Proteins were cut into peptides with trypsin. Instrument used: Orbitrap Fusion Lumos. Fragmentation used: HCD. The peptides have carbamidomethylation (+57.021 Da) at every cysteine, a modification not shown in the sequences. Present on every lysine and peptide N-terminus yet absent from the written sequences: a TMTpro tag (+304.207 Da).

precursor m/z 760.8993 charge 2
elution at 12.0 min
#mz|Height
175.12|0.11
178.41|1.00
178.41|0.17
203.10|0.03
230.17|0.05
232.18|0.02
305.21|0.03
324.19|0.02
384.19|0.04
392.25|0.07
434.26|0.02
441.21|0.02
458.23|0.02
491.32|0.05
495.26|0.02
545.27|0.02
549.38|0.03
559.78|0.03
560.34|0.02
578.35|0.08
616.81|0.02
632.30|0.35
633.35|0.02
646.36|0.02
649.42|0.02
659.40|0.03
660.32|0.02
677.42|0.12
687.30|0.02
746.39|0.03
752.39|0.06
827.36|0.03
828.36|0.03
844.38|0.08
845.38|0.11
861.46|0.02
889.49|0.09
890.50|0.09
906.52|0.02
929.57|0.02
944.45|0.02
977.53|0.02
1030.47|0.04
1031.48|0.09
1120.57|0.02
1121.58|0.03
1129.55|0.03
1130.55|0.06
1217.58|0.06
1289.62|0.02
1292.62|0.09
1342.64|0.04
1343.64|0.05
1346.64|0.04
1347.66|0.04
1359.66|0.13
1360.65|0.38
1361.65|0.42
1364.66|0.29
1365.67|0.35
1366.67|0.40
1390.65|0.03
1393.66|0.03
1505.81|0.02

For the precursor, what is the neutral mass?
From (m/z − 1.00728) × 2 we get 1519.784 Da.

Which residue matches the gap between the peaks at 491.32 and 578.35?
The step is 87.03; serine (S) has residue mass 87.03 and matches it.

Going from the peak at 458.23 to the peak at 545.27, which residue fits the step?
The peaks are 87.04 apart, matching serine (S) with residue mass 87.03.

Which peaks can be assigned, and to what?
y1 = 175.12, y4 = 458.23, y5 = 545.27, y6 = 632.30, y8 = 844.38, y10 = 1030.47, y11 = 1129.55, b1 = 392.25, b2 = 491.32, b3 = 578.35, b4 = 677.42, b6 = 889.49, b9 = 1120.57, y3-17 = 384.19, y4-17 = 441.21, y8-17 = 827.36, b3-18 = 560.34, b4-18 = 659.40, a4 = 649.42, intact tag = 305.21, b6 M+1 = 890.50, b9 M+1 = 1121.58

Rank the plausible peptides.
SVSVPDSSGPER
Probability correct: 99%

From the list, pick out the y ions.
y1, y4, y5, y6, y8, y10 and y11.

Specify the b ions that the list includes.
b1, b2, b3, b4, b6 and b9.

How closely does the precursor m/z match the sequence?
Compared with the calculated m/z (760.8974), the error amounts to +2.5 ppm.

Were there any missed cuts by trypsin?
Count: 0.